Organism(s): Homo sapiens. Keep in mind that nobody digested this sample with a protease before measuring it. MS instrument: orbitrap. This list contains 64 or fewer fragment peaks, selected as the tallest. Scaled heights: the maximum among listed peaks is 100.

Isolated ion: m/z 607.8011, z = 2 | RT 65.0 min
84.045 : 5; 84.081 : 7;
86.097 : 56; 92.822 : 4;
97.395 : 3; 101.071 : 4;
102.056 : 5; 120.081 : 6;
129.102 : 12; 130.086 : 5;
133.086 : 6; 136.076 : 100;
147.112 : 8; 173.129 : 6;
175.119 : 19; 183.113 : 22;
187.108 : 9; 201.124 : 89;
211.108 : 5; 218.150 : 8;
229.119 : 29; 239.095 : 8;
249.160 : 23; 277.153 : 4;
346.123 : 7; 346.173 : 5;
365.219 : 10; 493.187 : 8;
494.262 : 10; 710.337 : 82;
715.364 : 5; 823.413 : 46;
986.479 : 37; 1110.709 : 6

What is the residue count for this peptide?
Peptide length = 10 residues.

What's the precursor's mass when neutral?
A neutral mass of 1213.588 Da follows from (m/z − 1.00728) × 2.

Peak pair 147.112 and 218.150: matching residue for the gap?
Peak-to-peak difference 71.038; matches alanine (A), residue mass 71.037.

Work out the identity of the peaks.
136.076	Imm-Y
201.124	a2+
710.337	y6+
86.097	Imm-L/I
823.413	y7+
986.479	y8+
229.119	b2+
249.160	int YL-CO
129.102	y1-H2O+
365.219	y3+
494.262	y4+
147.112	y1+
218.150	y2+
84.081	Imm-K-NH3
346.123	int TDE
120.081	Imm-F
130.086	y1-NH3+
102.056	a1+
84.045	Imm-E-H2O
211.108	b2-H2O+
277.153	int YL

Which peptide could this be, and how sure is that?
EVYLTDEFAK
Probability correct: 99%
Alternatives: nothing close

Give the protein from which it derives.
Vacuolar protein sorting-associated protein 35 (VPS35, Q96QK1), residues 78 to 87.

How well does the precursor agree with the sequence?
Calc. m/z 607.8006, error +0.8 ppm.